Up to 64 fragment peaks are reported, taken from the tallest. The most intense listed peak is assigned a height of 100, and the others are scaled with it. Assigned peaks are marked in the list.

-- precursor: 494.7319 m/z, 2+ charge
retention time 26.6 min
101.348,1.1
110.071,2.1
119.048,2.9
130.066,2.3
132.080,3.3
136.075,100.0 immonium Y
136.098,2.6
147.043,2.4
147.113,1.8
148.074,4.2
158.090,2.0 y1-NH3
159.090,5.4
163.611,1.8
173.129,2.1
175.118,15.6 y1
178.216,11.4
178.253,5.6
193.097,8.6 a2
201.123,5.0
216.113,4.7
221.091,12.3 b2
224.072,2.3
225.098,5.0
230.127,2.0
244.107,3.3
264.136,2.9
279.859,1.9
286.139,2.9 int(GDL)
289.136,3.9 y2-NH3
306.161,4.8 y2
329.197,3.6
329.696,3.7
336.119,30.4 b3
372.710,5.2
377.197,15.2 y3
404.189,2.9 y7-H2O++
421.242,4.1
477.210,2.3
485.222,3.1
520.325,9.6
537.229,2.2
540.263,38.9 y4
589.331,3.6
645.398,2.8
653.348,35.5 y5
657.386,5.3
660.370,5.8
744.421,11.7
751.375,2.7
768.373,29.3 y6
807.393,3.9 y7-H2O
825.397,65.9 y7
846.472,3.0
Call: YGDLYAMR
Assignment confidence: confident, 99%
Alternatives: none in contention
Formula: C44H65N11O13S; Theoretical neutral mass: 987.4484 Da; Mass error: +0.9 ppm; Bonds covered: 7 of 7; Observed mass: 987.449 Da; Residues whose order the peaks leave open: none

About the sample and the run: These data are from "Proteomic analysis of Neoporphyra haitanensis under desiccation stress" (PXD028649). Sample source (organism): Pyropia haitanensis. Recorded for this sample: material: thalli; treatment: desiccation to 5% relative water content. The protease used was trypsin. Instrument: Orbitrap Fusion Lumos, HCD.